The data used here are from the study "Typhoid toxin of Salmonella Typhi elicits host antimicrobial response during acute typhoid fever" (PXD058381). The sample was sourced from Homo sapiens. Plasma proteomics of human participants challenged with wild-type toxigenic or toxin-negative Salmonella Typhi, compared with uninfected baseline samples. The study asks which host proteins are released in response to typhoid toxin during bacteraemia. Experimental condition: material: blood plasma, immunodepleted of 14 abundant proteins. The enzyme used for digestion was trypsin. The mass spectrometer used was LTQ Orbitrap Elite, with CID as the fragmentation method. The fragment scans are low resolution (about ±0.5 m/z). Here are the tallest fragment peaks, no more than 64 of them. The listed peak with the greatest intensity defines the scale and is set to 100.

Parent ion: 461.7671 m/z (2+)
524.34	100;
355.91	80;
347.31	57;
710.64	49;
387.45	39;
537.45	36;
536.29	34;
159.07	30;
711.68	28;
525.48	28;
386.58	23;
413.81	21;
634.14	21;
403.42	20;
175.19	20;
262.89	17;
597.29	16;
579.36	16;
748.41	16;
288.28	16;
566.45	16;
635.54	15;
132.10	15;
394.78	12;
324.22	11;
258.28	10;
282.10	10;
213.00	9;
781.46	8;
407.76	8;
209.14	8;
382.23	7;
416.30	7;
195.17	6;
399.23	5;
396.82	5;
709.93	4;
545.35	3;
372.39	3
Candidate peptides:
  [+27.9949]-IAWHVIR (probable, 85%)
PTMs: formylation on the N-terminus
Monoisotopic mass: 921.5185 Da
Precursor mass error: +1.3 ppm
Bonds covered: 6 of 6
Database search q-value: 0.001
Measured neutral mass: 921.520 Da
Fragment matches: imm. W 159.07 | y1 175.19 | b2-H2O 195.17 | b2 213.00 | y4^2 262.89 | y2 288.28 | y5^2 355.91 | y3 387.45 | b3 399.23 | y4 524.34 | y4 M+1 525.48 | b4 536.29 | b5 635.54 | y5 710.64 | y5 M+1 711.68 | b6 748.41 | y6 781.46